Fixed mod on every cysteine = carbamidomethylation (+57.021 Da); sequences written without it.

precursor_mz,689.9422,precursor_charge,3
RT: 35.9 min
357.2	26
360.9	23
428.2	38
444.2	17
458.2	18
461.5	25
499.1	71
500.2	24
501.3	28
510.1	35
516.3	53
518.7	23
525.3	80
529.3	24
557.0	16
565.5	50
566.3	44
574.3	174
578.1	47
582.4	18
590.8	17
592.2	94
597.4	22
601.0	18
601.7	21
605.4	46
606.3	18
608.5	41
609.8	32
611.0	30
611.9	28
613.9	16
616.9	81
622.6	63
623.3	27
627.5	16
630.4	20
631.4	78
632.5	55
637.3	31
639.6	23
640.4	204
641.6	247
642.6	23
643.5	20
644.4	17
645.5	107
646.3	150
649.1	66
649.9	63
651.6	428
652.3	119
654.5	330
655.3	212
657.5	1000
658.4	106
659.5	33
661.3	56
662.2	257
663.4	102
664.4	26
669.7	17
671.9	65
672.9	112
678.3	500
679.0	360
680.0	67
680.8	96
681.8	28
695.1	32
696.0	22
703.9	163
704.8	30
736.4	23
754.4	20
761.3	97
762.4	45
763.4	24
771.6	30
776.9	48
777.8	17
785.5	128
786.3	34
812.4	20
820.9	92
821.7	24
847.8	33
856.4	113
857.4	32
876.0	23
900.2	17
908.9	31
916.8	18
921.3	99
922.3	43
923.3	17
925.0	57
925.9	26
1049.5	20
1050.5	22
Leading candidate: NHRESNS(ph)NQCVYAAHNS
P(correct): 0.85
Other contenders: NHRES(ph)NSNQCVYAAHNS - 0.15
Formula: C78H119N30O33PS; Bonds covered: 6 of 16; Neutral mass: 2066.805 Da; Residues the ladder does not order: N1-Q9, H15-S17
Marked peaks under the best match: {"y3": 357.2, "y4": 428.2, "y5": 499.1, "y6": 662.2, "y7": 761.3, "y8": 921.3, "b9^2+": 574.3, "b10^2+": 654.5, "b11^2+": 703.9, "b12^2+": 785.5, "b13^2+": 820.9, "b14^2+": 856.4, "b10-H3PO4^2+": 605.4, "b12-H3PO4^2+": 736.4, "b15-H3PO4^2+": 876.0, "y11-H3PO4^2+ or b15^3+": 616.9, "precursor-H3PO4^3+": 657.5, "y5 isotope": 500.2, "y6 isotope": 663.4, "y7 isotope": 762.4, "y8 isotope": 922.3}

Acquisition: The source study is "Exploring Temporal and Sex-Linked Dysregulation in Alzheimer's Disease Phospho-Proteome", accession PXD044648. Taxon: Mus musculus. Conditions of this sample: material: hippocampus; time: 9 months of age; extract: TiO2-enriched phosphopeptides. Digested with trypsin. Fragmentation by CID; spectra measured on LTQ Orbitrap Elite. Fragment tolerance: 0.5 m/z.